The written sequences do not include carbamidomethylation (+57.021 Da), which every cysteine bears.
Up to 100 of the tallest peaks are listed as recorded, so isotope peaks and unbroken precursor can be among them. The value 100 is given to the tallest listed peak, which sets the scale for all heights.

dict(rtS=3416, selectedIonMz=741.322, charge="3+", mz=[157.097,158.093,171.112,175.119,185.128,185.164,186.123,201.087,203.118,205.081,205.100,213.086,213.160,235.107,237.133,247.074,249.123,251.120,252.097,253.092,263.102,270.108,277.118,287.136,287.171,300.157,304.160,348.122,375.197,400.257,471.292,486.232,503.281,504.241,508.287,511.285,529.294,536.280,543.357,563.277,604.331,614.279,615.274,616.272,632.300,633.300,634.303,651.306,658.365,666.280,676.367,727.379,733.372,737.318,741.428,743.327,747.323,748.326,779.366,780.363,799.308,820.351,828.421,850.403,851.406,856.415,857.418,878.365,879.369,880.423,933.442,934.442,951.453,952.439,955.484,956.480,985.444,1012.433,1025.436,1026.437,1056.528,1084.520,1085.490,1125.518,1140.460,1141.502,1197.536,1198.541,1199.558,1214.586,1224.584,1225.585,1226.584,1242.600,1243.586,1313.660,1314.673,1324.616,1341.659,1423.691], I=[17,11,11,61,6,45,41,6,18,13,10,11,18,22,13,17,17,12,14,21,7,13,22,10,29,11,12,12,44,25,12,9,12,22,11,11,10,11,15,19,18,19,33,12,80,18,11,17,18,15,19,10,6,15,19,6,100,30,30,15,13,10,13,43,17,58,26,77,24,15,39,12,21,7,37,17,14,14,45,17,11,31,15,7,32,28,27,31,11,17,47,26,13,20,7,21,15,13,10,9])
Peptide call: IGEVHDGAATMDFMDQEAER, firm
Elemental formula: C91H140N26O35S2; Calculated monoisotopic mass: 2220.9416 Da; Backbone bonds with an ion: 16 of 19; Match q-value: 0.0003; Order taken from the database: I1-G2, V4-H5, G7-A8
Assigned peaks: y(1)-NH3 = 158.09; b(2) = 171.11; y(1) = 175.12; int(EA) = 201.09; int(DF-CO) = 235.11; int(VH) = 237.13; int(MD) = 247.07; int(HD) = 253.09; int(DF) = 263.10; y(2)-NH3 = 287.14; b(3) = 300.16; y(2) = 304.16; int(TMD) = 348.12; y(3) = 375.20; y(4)-H2O = 486.23; y(4) = 504.24; a(5) = 508.29; b(5) = 536.28; y(5)-H2O = 614.28; y(5)-NH3 = 615.27; y(5)-NH3 iso1 = 616.27; y(5) = 632.30; y(5) iso1 = 633.30; y(5) iso2 = 634.30; b(6) = 651.31; y(6) = 747.32; y(6) iso1 = 748.33; b(8) = 779.37; b(8) iso1 = 780.36; b(9) = 850.40; b(9) iso1 = 851.41; y(7) = 878.37; y(7) iso1 = 879.37; b(10)-H2O = 933.44; b(10)-H2O iso1 = 934.44; b(10) = 951.45; y(8) = 1025.44; y(8) iso1 = 1026.44; y(9) = 1140.46; b(12) = 1197.54; b(12) iso1 = 1198.54

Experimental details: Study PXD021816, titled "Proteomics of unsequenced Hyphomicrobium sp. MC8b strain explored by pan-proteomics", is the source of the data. Material from Hyphomicrobium sp. MC8b was analysed. The proteins were cleaved with trypsin. The experiment used Q Exactive HF as its mass spectrometer.